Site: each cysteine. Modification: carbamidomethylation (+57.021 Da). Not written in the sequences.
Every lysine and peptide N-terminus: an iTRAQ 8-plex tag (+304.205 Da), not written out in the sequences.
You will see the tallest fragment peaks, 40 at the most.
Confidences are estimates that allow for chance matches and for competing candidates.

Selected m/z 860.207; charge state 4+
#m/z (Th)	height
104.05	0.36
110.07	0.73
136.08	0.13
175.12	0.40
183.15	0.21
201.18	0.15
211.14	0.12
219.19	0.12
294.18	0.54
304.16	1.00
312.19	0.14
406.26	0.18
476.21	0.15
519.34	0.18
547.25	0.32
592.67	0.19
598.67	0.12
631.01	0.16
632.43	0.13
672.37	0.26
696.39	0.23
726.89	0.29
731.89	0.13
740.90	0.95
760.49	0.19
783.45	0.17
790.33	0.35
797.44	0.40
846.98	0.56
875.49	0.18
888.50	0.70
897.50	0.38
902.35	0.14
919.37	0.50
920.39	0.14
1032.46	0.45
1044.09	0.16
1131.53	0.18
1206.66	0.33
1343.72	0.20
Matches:
1) TILQMSLDHHIVTPLTAMVIENEAGDER - 90%
Mods: only the fixed ones | Chemical formula: C141[13C]7H245N40[15N]O48S2 | Intensity explained: 87% | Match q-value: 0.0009
Explained peaks: y1 = 175.12, y2 = 304.16, y4 = 476.21, y5 = 547.25, y7 = 790.33, y8 = 919.37, y9 = 1032.46, y10 = 1131.53, b1 = 406.26, b2 = 519.34, b3 = 632.43, b4 = 760.49, b8 = 1206.66, b9 = 1343.72, b9++ = 672.37, b10++ = 740.90, b11++ = 797.44, b12++ = 846.98, b13++ = 897.50, b13+++ = 598.67, b14+++ = 631.01, y8-NH3 = 902.35, b10-H2O++ = 731.89, b13-H2O++ = 888.50, b16-H2O++ = 1044.09, internal PL-CO = 183.15, internal PL = 211.14, internal TPL-H2O = 294.18, internal TPL = 312.19, Imm-M = 104.05, Imm-H = 110.07

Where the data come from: The biological material was derived from Capra hircus. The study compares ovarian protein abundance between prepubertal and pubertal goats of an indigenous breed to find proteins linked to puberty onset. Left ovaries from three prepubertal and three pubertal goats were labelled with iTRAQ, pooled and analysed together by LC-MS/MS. Sample conditions: strain: Anhui white goat; material: ovary; itraq mix: prepubertal and pubertal ovaries. Digestion: trypsin. The spectra were recorded on Q Exactive HF.